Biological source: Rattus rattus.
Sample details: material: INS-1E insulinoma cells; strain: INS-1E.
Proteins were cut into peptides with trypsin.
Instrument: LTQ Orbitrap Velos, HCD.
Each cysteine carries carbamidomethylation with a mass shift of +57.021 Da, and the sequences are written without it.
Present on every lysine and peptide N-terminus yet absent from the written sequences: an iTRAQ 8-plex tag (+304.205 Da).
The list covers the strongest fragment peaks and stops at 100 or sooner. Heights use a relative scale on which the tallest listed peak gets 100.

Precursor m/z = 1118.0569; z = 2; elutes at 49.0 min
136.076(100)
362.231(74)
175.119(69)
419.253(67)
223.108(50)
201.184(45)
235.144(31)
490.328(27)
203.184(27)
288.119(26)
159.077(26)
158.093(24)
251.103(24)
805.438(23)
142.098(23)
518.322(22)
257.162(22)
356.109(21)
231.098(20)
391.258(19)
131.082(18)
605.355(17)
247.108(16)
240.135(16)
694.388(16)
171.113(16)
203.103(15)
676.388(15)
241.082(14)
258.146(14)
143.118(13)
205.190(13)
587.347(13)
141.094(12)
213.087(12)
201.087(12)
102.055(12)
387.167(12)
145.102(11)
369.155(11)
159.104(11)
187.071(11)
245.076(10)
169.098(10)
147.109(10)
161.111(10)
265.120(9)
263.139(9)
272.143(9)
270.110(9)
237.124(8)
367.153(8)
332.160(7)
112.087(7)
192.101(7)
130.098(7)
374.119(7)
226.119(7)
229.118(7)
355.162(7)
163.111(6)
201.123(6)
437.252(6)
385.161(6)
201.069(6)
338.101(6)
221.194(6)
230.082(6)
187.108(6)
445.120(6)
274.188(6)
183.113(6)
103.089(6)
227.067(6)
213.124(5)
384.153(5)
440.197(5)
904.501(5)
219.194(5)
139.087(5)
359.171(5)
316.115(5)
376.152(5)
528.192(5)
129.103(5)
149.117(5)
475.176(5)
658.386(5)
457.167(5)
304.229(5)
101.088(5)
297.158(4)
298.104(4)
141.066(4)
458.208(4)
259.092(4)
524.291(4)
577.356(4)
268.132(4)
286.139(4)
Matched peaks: y1 +R (175.119), y2 +V (274.188), y3 +Y (437.252), y4 +S (524.291), y6 +AV (694.388), b1 +G (362.231), b2 +G (419.253), b3 +V (518.322), b4 +S (605.355), b5 +A (676.388), b6 +E (805.438), b7 +V (904.501), y1-NH3 (158.093), y2-NH3 (257.162), b4-H2O (587.347), b5-H2O (658.386), a2 (391.258), a3 (490.328), a4 (577.356), VSA-H2O internal (240.135), VSA internal (258.146), SAE-H2O internal (270.110), DAV internal (286.139), SAE internal (288.119), EDA-H2O internal (298.104), EDA internal (316.115), EED-H2O internal (356.109), EED internal (374.119), E immonium (102.055), R-NH3 immonium (112.087), Y immonium (136.076)
Sequences that fit:
1. GGVSAEVYTEEDAVSYVR [99%]
Chemical formula: C90[13C]7H151N24[15N]O35; Mass error: -0.8 ppm; Explained intensity: 47%; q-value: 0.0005; Stretches of unproven order: Y8-D12, A13-V14